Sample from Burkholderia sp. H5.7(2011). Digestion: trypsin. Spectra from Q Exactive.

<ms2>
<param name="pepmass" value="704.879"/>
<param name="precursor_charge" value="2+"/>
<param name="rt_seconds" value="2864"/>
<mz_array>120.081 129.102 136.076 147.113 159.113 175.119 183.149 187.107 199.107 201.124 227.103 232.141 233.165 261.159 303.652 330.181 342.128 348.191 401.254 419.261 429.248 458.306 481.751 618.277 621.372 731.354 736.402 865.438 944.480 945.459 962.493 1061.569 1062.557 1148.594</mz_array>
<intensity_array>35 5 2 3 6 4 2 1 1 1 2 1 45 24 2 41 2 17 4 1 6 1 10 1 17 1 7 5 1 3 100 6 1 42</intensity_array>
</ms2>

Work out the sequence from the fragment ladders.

Precursor m/z 704.879 at 2+ works out to 1407.743 Da neutral mass.

y series, C-terminal end first, starting from the mass of water plus a proton (19.018):
y1 175.119: +156.101 = R
y2 232.141: +57.022 = G
y4 458.306: +226.165 = maybe L/I + L/I
y5 621.372: +163.066 = Y
y6 736.402: +115.030 = D
y7 865.438: +129.036 = E
y8 962.493: +97.055 = P
y9 1061.569: +99.076 = V
y10 1148.594: +87.025 = S
MH+ exceeds the last y ion by 260.16, corresponding to a gap that fits F + L/I (order open)

From a start of one proton (1.007), the b ions read from the N-terminal end:
b2 261.159: +260.152 = a gap that fits F + L/I (order open)
b3 348.191: +87.032 = S

So far the sequence reads [260.152]SVPEDY[226.165]GR, with masses in place of the unread parts.

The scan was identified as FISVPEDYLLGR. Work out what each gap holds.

The gap of 260.152 is FI, calculated 260.152.
The gap of 226.165 is LL, calculated 226.168.
Whole peptide: calculated 1407.740 Da, measured 1407.743.

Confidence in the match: confident
Identified fragments: y8 962.49; a2 233.17; y10 1148.59; b3-18 330.18; immonium F 120.08; b2 261.16; y5 621.37; b3 348.19; y8^2+ 481.75; y6 736.40; y9 1061.57; int. SV-28 159.11; b4-18 429.25; y7 865.44; y1 175.12; y8-17 945.46; immonium Y 136.08; int. PE 227.10; int. PED 342.13; int. IS 201.12; y8-18 944.48; y4 458.31; int. PEDYL 618.28; int. PE-28 199.11; int. SV 187.11; y2 232.14